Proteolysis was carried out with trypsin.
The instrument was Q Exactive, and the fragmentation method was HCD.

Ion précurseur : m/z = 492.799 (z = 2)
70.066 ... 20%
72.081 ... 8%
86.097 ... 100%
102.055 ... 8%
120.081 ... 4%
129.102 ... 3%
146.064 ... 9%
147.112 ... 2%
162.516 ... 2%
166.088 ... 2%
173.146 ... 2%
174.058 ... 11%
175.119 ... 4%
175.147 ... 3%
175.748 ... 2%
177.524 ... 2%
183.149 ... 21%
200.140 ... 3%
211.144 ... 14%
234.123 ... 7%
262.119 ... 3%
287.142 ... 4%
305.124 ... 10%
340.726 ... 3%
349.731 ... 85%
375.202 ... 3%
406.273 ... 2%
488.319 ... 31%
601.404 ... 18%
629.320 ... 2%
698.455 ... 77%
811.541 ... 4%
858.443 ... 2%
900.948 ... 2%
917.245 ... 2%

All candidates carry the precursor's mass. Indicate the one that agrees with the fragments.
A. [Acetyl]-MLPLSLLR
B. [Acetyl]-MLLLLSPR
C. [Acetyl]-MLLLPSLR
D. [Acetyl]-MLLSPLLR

A
b and y ions matched: 9 for A, 7 for B, 7 for C and 7 for D.

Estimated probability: 99%
What each peak is: 70.066 Imm-P, 86.097 Imm-L/I, 146.064 a(1), 174.058 b(1), 175.119 y(1), 183.149 LP-CO internal, 211.144 LP internal, 287.142 b(2), 340.726 y(6)-H2O^2+, 349.731 y(6)^2+, 406.273 y(7)^2+, 488.319 y(4), 601.404 y(5), 698.455 y(6), 811.541 y(7)